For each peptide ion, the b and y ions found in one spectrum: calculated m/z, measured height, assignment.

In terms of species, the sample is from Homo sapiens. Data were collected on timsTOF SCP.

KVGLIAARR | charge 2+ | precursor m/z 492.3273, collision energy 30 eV
285.192   249 (b3)
331.220   196 (y2)
398.276   222 (b4)
402.257   445 (y3)
473.294   465 (y4)
511.360   149 (b5)
586.378   249 (y5)
653.434   199 (b7)
699.462   226 (y6)
756.484   999 (y7)
809.536   289 (b8)
855.552   285 (y8)

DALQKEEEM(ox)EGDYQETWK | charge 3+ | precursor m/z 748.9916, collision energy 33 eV
300.155   330 (b3)
427.706   816 (y6^2+)
428.214   351 (b4)
434.240   378 (y3)
472.222   626 (b8^2+)
513.730   999 (y8^2+)
545.740   599 (b9^2+)
578.251   448 (y9^2+)
638.772   626 (b11^2+)
651.769   756 (y10^2+)
685.352   410 (b6)
696.285   508 (b12^2+)
716.290   464 (y11^2+)
814.394   610 (b7)
841.846   448 (b14^2+)
854.404   286 (y6)
909.380   416 (y14^2+)
943.437   330 (b8)
969.431   340 (y7)
973.410   308 (y15^2+)
1026.453   151 (y8)
1029.952   400 (y16^2+)
1155.495   135 (y9)

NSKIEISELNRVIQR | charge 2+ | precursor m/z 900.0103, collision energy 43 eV
330.177   999 (b3)
443.261   669 (b4)
515.330   608 (y4)
572.304   721 (b5)
772.420   773 (b7)

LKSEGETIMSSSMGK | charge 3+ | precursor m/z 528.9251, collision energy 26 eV
364.159   816 (y7^2+)
373.190   795 (b7^2+)
422.207   442 (y4)
509.239   625 (y5)
596.271   999 (y6)
644.325   666 (b6)
727.311   788 (y7)
745.373   781 (b7)
840.395   401 (y8)
858.457   788 (b8)

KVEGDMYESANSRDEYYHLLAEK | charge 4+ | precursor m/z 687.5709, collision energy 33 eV
347.193   323 (y3)
355.713   999 (y6^2+)
357.213   526 (b3)
460.277   430 (y4)
518.777   348 (y8^2+)
529.262   261 (b5)
555.742   333 (b10^2+)
573.361   560 (y5)
583.298   405 (y9^2+)
612.764   584 (b11^2+)
660.302   483 (b6)
710.420   657 (y6)
762.378   657 (y12^2+)
819.400   632 (y13^2+)
823.365   425 (b7)
854.918   709 (y14^2+)
898.434   376 (y15^2+)
952.408   43 (b8)
962.955   400 (y16^2+)
1019.428   309 (b17^2+)
1036.546   425 (y8)
1044.487   294 (y17^2+)

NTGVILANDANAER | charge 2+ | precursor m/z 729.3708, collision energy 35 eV
273.119   717 (b3)
372.188   825 (b4)
375.199   358 (y3)
485.272   311 (b5)
489.242   395 (y4)
560.279   387 (y5)
598.356   322 (b6)
669.393   315 (b7)
675.306   145 (y6)
789.349   235 (y7)
860.386   999 (y8)
973.470   188 (y9)
1086.554   510 (y10)
1185.622   170 (y11)
1242.644   239 (y12)

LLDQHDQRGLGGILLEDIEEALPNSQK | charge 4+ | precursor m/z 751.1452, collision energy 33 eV
275.171   485 (y2)
476.246   490 (y4)
573.299   842 (y5)
645.831   999 (b12^2+)
686.383   710 (y6)
702.373   593 (b13^2+)
743.375   563 (y13^2+)
757.420   264 (y7)
758.915   284 (b14^2+)
815.457   436 (b15^2+)
879.979   416 (b16^2+)
886.463   191 (y8)
913.481   299 (y17^2+)
937.492   548 (b17^2+)
994.034   730 (b18^2+)
1015.505   245 (y9)
1058.555   563 (b19^2+)
1123.077   465 (b20^2+)
1128.589   240 (y10)
1158.595   436 (b21^2+)
1243.616   93 (y11)
1428.230   44 (b26^2+)

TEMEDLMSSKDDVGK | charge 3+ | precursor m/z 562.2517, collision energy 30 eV
231.098   497 (b2)
303.203   502 (y3)
362.138   328 (b3)
418.230   472 (y4)
483.732   393 (y9^2+)
491.181   671 (b4)
533.257   631 (y5)
540.274   720 (y10^2+)
597.787   333 (y11^2+)
606.208   283 (b5)
661.352   522 (y6)
662.308   999 (y12^2+)
719.292   393 (b6)
727.829   756 (y13^2+)
748.384   259 (y7)
792.350   209 (y14^2+)
835.416   224 (y8)
966.456   278 (y9)
1079.540   457 (y10)
1194.567   249 (y11)

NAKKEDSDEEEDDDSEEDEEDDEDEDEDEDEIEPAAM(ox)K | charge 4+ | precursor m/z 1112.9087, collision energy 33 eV
267.141   999 (y5^2+)
331.663   611 (y6^2+)
533.275   715 (y5)
573.749   684 (b10^2+)
574.761   598 (y10^2+)
662.318   413 (y6)
775.402   234 (y7)
904.444   296 (y8)
1019.471   339 (y9)
1227.439   715 (b21^2+)